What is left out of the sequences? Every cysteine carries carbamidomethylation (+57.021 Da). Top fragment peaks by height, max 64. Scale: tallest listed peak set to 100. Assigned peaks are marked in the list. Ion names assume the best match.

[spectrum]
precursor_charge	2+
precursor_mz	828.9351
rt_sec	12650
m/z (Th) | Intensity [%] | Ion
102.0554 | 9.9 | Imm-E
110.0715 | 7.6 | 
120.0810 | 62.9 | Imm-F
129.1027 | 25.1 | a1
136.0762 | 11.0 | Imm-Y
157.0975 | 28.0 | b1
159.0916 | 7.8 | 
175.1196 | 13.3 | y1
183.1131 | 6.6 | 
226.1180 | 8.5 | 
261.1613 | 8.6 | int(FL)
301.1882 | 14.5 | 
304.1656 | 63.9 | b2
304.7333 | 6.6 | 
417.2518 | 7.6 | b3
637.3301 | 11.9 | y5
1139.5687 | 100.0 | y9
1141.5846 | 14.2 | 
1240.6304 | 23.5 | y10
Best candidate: [Carbamyl]-LFLTPYELTPTYR (prob. 0.85)
Monoisotopic mass: 1655.8559 Da
Error: -0.2 ppm
Share of listed intensity explained: 85%
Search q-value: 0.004
Measured neutral mass: 1655.856 Da
Order taken from the database: P5-L8, T9-Y12

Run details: The protease used was trypsin. What were the spectra measured on? Q Exactive.